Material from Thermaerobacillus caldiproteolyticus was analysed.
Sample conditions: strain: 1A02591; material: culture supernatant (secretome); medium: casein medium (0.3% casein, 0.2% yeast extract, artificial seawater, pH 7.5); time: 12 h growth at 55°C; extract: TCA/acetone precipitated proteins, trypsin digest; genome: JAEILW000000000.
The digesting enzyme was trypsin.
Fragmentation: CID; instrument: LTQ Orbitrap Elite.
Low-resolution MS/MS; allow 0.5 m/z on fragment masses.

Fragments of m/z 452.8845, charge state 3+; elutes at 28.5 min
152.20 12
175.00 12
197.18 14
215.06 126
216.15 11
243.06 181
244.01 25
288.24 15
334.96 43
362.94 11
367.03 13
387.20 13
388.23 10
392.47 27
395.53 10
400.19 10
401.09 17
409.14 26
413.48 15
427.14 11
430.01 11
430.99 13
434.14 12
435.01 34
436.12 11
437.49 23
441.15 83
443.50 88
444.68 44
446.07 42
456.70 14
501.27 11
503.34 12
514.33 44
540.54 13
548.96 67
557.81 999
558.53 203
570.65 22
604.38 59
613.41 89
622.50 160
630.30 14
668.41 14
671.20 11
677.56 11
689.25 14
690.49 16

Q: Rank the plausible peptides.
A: LESDEDGSHVIR
Assignment confidence: 99%

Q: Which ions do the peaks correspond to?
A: 557.81 = y10++, 243.06 = b2, 622.50 = y11++, 215.06 = a2, 613.41 = y11-H2O++, 548.96 = y10-H2O++, 514.33 = y9++, 334.96 = y6++, 392.47 = y7++

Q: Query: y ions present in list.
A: y6, y7, y9, y10 and y11.

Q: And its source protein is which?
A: Triacylglycerol esterase/lipase EstA (Alpha/beta hydrolase family) (HNR31_000822, A0A7V9Z4R9), residues 301 to 312.

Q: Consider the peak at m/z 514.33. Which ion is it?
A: At m/z 514.33 the ion is y9++, which denotes the last 9 residues (DEDGSHVIR), charge 2+.

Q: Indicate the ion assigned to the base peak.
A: mz=557.81; ion=y10++; description=the last 10 residues (SDEDGSHVIR), charge 2+